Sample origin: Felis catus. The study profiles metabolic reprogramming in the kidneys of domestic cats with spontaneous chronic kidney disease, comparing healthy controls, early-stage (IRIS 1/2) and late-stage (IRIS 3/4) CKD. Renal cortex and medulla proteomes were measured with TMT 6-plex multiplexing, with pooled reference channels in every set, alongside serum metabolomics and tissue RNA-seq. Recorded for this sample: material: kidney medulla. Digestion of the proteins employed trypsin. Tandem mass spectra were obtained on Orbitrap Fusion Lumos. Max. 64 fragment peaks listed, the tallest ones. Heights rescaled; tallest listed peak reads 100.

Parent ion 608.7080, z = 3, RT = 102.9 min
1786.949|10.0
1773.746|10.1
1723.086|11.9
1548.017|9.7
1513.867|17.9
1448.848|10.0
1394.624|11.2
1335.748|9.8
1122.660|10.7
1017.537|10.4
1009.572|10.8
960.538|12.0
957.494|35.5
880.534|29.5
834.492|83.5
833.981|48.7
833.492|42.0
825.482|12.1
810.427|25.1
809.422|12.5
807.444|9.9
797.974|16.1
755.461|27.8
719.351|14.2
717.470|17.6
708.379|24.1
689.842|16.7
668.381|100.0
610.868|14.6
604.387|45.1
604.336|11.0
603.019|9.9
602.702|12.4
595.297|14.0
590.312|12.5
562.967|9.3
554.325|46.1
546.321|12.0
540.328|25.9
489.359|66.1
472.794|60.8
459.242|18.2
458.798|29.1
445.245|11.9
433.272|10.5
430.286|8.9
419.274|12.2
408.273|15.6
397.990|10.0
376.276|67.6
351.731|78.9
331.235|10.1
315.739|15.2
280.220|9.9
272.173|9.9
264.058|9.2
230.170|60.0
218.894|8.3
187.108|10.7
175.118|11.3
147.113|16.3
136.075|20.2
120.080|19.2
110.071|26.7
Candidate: [+229.1629]-K[+229.1629]DLEYLDLK[+229.1629]
How sure: 99%
Formula: C76[13C]12H145N14[15N]3O23 | Precursor error: +0.5 ppm | Intensity explained: 46% | Bonds covered: 7 of 8 | Protein match: Pleckstrin homology domain containing A7 (PLEKHA5, A0ABI7XND1) | Residues: 708-716 | Organism: Felis catus | Observed mass: 1823.102 Da | Order not shown by the fragments: K1-D2
Peaks accounted for: b7++ (668.381); b2++ (351.731); y1 (376.276); y2 (489.359); b4++ (472.794); intact tag (230.170); b5++ (554.325); y3 (604.387); y5 (880.534); immonium Y (136.075); y4 (717.470); b3++ (408.273); b6++ (610.868); precursor-H2O+++ (602.702); y6 (1009.572); y7 (1122.660); b8 (1448.848); b7 (1335.748)